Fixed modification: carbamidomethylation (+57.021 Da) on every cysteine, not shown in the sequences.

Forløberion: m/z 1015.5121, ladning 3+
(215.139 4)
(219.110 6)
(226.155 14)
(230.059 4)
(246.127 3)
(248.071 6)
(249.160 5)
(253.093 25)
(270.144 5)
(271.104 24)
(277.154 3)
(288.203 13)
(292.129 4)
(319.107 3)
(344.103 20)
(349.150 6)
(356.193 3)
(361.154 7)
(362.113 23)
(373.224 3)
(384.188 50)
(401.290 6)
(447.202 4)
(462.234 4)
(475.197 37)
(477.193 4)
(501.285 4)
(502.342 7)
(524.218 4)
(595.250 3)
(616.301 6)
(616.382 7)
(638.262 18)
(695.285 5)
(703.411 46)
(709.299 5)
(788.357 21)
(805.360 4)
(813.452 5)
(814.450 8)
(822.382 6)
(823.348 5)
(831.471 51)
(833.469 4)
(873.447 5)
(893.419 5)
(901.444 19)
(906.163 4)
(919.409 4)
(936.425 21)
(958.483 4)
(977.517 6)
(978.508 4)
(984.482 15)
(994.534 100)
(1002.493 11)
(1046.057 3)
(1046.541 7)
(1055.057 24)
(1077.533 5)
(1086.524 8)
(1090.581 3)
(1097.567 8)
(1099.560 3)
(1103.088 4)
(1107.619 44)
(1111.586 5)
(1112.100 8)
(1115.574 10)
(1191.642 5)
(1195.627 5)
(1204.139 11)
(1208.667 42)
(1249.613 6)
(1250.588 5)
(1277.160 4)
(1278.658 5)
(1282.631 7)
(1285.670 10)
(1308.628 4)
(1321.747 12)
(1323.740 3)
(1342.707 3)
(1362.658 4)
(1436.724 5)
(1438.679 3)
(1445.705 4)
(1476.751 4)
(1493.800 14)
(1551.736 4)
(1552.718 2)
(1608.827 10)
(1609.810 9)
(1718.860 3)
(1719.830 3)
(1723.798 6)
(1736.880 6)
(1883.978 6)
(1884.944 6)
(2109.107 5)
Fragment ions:
215.14 → int LT
226.16 → int PK
230.06 → int SC-18
248.07 → int SC
249.16 → int LY-28
277.15 → int LY
288.20 → y2
292.13 → int YQ
344.10 → b3-18
349.15 → int YGQ
361.15 → int SCL
362.11 → b3
373.22 → int PKF
401.29 → y3
447.20 → a4
462.23 → int LYGQ
475.20 → b4
501.29 → int PKFQ
502.34 → y4
524.22 → int SCLY
616.38 → y5
638.26 → b5
695.29 → b6
703.41 → y6
813.45 → y7-18
814.45 → y7-17
823.35 → b7
831.47 → y7
919.41 → b8-17
936.43 → b8
977.52 → y8-17
994.53 → y8
1046.06 → y18-18^2
1046.54 → y18-17^2
1055.06 → y18^2
1090.58 → y9-17
1103.09 → y19-17^2
1107.62 → y9
1111.59 → y19^2
1191.64 → y10-17
1195.63 → y21-17^2
1204.14 → y21^2
1208.67 → y10
1277.16 → y22-17^2
1285.67 → y22^2
1308.63 → b11
1321.75 → y11
1493.80 → y13
1551.74 → b13
1608.83 → y14
1718.86 → y15-18
1723.80 → b15
1736.88 → y15
1883.98 → y16
2109.11 → y18
Match: [Carbamyl]-ASCLYGQLPKFQDGDLTLYQSNTILR
Estimated confidence: probable, 90%
Mods: carbamylation on the N-terminus
Chemical formula: C134H210N36O43S
Backbone bonds with an ion: 20 of 25
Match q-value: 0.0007
Protein match: Glutathione S-transferase P (GSTP1, P09211)
Location: 46-71
Measured neutral mass: 3043.514 Da

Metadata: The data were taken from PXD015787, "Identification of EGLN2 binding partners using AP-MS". Organism: Homo sapiens. Sample details: material: cell lysate GST pull-down; extract: GST affinity purification, tryptic peptides. Proteins were subjected to digestion with trypsin. Spectra were acquired by HCD fragmentation; the instrument was Q Exactive.